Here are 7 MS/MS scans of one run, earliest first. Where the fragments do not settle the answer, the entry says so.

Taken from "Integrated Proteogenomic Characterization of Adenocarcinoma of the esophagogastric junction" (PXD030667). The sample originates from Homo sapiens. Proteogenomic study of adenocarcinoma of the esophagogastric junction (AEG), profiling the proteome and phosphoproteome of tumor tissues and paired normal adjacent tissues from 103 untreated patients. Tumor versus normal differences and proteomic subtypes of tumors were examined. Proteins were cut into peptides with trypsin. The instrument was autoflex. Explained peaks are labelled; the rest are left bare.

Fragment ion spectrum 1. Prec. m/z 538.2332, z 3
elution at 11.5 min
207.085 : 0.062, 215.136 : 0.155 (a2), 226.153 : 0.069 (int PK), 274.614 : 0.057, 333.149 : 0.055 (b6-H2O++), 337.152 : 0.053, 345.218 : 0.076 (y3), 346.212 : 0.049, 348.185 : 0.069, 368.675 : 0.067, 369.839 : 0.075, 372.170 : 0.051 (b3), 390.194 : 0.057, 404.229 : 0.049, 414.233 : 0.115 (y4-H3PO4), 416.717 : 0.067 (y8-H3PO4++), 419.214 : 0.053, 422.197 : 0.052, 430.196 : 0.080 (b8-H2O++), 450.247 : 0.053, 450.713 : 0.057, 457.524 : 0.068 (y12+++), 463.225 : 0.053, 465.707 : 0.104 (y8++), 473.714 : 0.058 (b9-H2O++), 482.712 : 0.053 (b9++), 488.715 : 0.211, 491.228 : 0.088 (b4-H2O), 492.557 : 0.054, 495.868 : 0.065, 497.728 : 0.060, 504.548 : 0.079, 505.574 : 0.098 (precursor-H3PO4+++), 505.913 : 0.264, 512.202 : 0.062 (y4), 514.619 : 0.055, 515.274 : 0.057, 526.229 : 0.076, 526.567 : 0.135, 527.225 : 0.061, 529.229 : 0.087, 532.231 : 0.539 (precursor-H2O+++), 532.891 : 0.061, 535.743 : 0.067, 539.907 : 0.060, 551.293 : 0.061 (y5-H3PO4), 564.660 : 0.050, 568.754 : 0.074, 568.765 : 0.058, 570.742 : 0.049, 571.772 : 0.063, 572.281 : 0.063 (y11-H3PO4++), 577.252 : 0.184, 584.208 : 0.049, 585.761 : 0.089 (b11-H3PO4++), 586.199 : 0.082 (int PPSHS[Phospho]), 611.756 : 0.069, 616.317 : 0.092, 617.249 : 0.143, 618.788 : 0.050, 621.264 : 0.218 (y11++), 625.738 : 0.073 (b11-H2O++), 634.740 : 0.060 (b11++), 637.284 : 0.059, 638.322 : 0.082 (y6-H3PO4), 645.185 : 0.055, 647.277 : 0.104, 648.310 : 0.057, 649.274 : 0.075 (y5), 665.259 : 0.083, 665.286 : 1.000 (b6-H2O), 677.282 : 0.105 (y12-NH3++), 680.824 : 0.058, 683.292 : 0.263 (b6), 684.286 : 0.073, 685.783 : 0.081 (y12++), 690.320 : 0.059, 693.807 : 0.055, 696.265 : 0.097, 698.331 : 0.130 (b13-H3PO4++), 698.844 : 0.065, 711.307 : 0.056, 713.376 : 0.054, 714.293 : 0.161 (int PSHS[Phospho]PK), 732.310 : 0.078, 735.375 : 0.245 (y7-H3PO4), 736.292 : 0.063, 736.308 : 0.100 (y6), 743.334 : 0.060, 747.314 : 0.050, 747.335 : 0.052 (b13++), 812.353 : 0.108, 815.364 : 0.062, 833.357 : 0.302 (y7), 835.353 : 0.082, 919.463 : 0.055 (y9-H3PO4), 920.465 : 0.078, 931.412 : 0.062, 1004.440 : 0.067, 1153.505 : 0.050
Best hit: EIEHSSPPSHS[Phospho]PKT [highly likely]
PTMs: phosphorylation on S11
Elemental formula: C65H102N19O27P
Precursor mass error: -9.4 ppm
Intensity explained: 52%
Organism: Homo sapiens
Residues whose order the peaks leave open: E1-I2, H4-S6, P12-K13

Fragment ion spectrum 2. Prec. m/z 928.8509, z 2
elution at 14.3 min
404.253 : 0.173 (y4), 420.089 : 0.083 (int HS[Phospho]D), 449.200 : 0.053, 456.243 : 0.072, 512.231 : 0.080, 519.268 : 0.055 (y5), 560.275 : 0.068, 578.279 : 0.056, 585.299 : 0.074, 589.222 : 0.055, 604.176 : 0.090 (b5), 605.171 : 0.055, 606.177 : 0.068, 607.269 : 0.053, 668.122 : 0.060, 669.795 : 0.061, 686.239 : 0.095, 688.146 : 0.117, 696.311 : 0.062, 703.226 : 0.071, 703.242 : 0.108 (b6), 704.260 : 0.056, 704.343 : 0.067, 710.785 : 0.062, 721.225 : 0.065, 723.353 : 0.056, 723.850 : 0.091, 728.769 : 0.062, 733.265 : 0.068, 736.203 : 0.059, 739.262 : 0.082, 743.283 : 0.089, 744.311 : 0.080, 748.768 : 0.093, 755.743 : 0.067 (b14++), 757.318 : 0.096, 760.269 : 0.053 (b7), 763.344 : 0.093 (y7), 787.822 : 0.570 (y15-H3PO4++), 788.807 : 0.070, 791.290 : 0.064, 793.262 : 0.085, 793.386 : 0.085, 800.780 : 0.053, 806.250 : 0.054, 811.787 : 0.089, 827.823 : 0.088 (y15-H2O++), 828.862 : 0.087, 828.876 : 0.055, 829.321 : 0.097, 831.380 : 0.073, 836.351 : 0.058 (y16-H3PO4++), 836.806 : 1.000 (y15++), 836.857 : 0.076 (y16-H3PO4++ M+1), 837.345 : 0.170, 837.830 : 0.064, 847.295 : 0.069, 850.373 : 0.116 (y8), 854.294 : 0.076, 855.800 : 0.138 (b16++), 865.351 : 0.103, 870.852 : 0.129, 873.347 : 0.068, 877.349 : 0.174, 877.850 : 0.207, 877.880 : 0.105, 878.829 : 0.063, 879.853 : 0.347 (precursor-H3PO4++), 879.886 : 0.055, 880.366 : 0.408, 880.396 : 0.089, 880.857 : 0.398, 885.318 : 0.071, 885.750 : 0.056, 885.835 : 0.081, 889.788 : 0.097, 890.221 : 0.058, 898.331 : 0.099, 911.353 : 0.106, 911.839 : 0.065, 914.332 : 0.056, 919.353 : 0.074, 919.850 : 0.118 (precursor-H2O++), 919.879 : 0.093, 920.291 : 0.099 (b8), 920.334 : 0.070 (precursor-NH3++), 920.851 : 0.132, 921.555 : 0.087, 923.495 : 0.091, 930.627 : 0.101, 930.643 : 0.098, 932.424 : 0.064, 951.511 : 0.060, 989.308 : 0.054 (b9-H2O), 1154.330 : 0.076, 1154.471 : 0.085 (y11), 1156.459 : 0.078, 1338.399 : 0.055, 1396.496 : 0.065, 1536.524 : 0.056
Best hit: SPHS[Phospho]DVGC[Carbamidomethyl]SSDEDGTVK [highly likely] / S[Phospho]PHSDVGC[Carbamidomethyl]SSDEDGTVK [less likely]
Too few site-determining ions to place the modification firmly.
PTMs: phosphorylation on S4 and carbamidomethylation on C8
Elemental formula: C69H110N21O35PS
Precursor mass error: -3.2 ppm
Intensity explained: 34%
Organism: Homo sapiens
Residues whose order the peaks leave open: S1-P2, H3-D5, D11-E12, T15-V16

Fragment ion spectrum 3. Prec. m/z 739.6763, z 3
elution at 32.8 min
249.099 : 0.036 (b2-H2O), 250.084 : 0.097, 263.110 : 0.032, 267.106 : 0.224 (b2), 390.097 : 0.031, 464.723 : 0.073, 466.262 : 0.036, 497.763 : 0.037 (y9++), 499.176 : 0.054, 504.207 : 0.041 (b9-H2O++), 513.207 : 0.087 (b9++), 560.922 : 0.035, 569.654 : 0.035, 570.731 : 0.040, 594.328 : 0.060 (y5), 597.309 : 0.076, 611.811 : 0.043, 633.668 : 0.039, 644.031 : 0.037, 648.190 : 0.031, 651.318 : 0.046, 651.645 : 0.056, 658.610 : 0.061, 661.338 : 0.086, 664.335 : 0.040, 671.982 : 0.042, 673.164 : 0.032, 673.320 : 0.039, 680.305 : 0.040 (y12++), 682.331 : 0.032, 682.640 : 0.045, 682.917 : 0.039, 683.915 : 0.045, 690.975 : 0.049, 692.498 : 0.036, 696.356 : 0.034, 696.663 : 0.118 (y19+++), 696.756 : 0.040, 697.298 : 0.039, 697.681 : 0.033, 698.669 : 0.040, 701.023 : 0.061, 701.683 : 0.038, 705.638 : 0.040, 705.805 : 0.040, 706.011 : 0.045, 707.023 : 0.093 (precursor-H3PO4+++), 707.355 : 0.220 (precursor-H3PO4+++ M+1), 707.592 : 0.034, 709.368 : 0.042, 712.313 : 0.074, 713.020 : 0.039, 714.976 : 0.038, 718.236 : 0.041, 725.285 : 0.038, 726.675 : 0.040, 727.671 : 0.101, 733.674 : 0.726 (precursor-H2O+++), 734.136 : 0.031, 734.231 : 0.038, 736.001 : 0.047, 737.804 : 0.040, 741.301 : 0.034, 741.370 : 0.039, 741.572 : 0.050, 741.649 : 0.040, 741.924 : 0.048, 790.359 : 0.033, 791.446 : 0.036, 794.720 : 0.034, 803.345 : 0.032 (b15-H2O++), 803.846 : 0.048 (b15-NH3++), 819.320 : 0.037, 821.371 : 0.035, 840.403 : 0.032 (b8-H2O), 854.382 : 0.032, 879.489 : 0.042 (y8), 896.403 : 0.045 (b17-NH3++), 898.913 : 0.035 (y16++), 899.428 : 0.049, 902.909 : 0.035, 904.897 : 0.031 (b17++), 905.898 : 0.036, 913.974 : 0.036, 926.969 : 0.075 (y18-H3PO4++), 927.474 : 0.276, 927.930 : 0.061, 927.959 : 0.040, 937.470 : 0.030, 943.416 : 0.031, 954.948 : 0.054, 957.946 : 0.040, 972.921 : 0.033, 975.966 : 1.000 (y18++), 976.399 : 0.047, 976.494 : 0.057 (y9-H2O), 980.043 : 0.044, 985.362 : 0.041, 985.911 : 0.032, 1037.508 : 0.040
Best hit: EHPGRPPSS[Phospho]PTDATIGQYVK [more likely than not] / EHPGRPPS[Phospho]SPTDATIGQYVK [less likely]
Too few site-determining ions to place the modification firmly.
Organism: Homo sapiens

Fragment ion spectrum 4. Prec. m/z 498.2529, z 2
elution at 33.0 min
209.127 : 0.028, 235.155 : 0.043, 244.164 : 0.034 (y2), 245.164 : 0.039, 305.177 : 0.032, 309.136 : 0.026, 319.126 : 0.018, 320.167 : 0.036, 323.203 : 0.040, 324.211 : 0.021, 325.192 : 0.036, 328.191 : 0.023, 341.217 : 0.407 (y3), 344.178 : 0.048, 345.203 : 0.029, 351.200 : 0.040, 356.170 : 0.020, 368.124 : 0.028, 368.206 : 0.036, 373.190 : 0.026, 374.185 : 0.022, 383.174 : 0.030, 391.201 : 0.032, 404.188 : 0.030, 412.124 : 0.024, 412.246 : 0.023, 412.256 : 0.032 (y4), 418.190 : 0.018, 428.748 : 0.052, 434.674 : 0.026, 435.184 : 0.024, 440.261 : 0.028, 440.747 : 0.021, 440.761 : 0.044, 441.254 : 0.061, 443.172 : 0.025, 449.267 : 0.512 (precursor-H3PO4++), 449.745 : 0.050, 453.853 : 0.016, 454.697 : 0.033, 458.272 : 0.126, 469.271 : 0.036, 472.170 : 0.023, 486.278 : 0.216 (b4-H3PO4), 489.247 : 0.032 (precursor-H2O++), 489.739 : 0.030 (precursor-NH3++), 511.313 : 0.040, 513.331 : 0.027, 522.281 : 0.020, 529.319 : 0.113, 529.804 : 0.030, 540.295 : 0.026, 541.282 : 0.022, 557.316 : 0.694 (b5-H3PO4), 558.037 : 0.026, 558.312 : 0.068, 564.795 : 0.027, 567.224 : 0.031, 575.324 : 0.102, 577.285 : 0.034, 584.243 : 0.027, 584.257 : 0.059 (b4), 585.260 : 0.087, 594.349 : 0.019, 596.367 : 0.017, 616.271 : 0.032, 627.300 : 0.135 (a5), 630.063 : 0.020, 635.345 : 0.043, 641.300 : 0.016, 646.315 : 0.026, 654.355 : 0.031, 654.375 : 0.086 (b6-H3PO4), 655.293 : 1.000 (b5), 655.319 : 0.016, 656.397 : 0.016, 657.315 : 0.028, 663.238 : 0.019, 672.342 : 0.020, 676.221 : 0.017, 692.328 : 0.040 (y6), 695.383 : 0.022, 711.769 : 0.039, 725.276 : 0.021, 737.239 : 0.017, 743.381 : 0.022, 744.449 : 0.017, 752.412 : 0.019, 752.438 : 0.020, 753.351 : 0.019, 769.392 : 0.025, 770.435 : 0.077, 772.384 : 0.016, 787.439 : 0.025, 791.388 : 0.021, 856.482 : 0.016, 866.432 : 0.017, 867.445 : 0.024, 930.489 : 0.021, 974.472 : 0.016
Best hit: RFS[Phospho]LAPPK [highly likely]
PTMs: phosphorylation on S3
Elemental formula: C43H71N12O13P
Precursor mass error: -8.9 ppm
Intensity explained: 54%
Organism: Homo sapiens
Residues whose order the peaks leave open: R1-F2, S3-L4, P7-K8

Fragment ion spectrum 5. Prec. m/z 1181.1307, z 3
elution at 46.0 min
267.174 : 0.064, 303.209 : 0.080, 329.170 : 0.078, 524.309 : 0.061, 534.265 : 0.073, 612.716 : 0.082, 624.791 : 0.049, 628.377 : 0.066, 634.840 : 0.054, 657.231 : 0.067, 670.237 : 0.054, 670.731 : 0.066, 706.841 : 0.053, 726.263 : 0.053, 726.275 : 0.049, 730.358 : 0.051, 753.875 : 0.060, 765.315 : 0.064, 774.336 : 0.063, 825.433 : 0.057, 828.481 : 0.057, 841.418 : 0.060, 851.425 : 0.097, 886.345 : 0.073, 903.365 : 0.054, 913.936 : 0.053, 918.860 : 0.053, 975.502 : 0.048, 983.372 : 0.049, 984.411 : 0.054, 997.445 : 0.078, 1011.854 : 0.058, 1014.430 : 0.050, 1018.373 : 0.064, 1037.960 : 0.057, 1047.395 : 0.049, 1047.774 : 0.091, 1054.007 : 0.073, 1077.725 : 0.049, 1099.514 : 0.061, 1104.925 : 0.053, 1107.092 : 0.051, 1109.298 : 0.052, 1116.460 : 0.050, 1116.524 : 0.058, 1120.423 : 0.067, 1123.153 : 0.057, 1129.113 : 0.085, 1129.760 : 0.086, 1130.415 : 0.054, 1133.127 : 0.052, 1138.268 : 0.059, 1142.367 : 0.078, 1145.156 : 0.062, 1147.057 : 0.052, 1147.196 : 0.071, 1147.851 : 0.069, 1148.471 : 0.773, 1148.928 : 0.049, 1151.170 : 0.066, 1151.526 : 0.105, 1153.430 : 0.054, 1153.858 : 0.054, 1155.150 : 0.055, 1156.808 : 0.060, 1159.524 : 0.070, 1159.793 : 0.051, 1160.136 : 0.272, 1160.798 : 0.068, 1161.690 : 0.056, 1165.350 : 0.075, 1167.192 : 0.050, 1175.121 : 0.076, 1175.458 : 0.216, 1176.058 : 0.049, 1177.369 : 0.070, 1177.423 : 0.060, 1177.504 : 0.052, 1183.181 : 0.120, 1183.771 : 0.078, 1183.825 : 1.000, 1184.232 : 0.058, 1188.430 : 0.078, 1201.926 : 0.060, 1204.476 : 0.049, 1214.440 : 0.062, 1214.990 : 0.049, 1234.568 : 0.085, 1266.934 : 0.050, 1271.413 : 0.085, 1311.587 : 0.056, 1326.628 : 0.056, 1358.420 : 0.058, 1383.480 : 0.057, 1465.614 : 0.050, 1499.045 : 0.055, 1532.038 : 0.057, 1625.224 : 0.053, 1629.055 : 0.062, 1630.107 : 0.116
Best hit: unknown

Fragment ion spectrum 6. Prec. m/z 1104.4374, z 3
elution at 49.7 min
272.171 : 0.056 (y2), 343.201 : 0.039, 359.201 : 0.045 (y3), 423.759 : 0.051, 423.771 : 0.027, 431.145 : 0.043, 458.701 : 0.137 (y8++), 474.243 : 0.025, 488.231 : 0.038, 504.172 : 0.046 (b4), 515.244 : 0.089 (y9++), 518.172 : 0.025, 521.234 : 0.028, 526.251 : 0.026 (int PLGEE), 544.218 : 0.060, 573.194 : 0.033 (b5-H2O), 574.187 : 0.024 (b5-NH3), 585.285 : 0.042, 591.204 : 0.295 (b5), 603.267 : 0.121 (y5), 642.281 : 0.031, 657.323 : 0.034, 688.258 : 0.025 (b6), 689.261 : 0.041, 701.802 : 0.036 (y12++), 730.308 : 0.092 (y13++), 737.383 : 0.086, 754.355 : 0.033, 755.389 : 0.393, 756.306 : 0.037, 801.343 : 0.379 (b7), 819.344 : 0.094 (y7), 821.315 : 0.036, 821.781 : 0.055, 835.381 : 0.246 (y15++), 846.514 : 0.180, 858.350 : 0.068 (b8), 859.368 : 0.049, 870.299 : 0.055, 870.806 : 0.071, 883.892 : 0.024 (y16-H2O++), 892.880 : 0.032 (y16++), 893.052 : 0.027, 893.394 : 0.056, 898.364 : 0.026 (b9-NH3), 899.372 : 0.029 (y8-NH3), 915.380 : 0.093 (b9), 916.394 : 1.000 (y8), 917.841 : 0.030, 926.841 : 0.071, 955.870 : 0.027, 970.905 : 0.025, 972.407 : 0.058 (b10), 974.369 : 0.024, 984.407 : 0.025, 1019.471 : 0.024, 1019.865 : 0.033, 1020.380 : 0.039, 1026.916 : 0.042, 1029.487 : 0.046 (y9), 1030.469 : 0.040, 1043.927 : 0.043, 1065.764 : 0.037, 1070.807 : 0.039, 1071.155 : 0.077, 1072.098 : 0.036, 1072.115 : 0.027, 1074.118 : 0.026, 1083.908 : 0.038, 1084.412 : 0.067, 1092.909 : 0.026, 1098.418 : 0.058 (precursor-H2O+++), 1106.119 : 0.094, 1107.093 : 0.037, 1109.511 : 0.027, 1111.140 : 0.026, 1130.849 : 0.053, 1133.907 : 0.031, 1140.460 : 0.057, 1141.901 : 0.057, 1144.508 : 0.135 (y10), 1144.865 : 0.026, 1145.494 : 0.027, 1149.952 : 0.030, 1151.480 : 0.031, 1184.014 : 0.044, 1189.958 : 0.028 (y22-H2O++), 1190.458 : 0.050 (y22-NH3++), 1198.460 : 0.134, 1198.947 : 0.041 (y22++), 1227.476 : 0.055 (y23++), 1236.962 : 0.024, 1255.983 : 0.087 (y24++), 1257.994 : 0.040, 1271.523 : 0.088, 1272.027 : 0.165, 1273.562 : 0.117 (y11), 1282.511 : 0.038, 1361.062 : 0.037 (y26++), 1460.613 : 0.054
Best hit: MQEDSPLGGGSS[Phospho]GEDDPLGEEDLPSEEDSPR [about even] / MQEDSPLGGGS[Phospho]SGEDDPLGEEDLPSEEDSPR [about even]
Too few site-determining ions to place the modification firmly.
Organism: Homo sapiens

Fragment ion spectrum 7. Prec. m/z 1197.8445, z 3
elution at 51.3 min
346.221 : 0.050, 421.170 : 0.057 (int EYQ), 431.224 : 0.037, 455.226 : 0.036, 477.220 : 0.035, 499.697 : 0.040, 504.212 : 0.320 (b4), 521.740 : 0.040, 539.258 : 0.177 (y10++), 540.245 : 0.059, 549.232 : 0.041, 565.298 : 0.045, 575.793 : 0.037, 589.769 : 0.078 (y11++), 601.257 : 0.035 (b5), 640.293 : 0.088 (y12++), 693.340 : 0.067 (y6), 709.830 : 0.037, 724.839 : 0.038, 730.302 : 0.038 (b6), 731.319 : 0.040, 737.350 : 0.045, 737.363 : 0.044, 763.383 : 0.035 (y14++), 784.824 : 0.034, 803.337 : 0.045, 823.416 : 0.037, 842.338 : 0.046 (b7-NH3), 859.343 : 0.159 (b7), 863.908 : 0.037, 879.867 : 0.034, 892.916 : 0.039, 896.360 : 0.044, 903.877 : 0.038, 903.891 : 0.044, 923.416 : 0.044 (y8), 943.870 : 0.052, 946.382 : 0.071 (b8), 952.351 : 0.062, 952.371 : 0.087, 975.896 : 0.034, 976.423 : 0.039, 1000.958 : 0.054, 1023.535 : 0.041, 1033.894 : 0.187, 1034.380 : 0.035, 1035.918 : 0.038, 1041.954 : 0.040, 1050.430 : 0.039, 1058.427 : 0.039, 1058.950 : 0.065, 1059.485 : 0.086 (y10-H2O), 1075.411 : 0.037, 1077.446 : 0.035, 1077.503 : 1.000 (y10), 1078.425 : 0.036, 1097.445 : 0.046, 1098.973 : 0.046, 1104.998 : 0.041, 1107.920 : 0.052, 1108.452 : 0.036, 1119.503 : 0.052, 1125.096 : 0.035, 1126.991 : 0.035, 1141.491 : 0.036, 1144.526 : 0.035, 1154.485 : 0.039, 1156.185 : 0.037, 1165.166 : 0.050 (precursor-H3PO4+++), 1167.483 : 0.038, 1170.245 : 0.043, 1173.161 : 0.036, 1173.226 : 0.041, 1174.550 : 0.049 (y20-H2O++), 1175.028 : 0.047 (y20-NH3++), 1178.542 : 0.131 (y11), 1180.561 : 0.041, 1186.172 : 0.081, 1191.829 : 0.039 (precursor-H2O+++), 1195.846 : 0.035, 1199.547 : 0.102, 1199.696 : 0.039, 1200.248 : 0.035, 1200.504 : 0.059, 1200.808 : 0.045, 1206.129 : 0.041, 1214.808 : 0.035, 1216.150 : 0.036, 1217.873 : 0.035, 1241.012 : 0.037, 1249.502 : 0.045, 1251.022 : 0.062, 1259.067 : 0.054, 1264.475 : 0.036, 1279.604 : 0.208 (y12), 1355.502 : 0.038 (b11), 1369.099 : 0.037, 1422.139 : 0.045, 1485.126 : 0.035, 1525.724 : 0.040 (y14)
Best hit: M[Oxidation]QDLPEESS[Phospho]LEYQQEYFVTTPGTETSETQK [more likely than not] / M[Oxidation]QDLPEES[Phospho]SLEYQQEYFVTTPGTETSETQK [less likely] / M[Oxidation]QDLPEESSLEY[Phospho]QQEYFVTTPGTETSETQK [less likely]
Too few site-determining ions to place the modification firmly.
Organism: Homo sapiens